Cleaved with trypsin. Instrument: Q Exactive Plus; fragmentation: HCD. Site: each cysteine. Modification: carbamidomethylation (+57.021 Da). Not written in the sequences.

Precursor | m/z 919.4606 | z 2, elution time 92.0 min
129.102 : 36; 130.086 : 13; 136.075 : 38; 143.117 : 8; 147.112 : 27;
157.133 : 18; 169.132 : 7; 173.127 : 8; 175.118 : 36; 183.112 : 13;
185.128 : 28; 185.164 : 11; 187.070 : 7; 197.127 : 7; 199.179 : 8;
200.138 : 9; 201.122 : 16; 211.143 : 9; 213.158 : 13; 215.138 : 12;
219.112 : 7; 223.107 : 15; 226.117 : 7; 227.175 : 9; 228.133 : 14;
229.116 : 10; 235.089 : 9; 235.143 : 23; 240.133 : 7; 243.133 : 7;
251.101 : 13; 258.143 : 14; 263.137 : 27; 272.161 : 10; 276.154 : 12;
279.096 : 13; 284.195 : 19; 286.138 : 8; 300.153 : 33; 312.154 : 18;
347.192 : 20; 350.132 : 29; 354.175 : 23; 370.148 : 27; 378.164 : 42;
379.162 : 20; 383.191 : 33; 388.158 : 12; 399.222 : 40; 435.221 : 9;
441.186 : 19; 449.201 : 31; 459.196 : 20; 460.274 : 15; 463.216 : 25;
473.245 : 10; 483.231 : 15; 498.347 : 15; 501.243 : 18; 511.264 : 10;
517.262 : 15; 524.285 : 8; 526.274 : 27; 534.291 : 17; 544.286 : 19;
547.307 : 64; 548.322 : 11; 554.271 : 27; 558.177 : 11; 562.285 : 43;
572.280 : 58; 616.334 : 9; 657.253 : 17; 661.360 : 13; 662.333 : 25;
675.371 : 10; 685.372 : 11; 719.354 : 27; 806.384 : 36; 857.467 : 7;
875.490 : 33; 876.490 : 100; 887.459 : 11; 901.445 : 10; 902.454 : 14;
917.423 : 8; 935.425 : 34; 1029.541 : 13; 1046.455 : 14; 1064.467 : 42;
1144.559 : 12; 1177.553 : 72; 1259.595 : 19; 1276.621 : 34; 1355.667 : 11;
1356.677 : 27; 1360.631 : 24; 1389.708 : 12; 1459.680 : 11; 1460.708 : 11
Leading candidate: VYDALVLEESGDSLAEK 0.99
Elemental formula: C80H128N18O31; Calculated monoisotopic mass: 1836.8993 Da; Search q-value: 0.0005
Peak identities: 147.112: y1, 276.154: y2, 347.192: y3, 460.274: y4, 547.307: y5, 662.333: y6, 719.354: y7, 806.384: y8, 935.425: y9, 1064.467: y10, 1177.553: y11, 1276.621: y12, 1389.708: y13, 263.137: b2, 378.164: b3, 449.201: b4, 562.285: b5, 129.102: y1-18, 130.086: y1-17, 258.143: y2-18, 917.423: y9-18, 1046.455: y10-18, 1259.595: y12-17, 1360.631: b13-18, 235.143: a2, 534.291: a5, 272.161: internal-SLA, 284.195: internal-ALV, 300.153: internal-DAL, 350.132: internal-YDA, 399.222: internal-DALV, 463.216: internal-YDAL, 136.075: imm. Y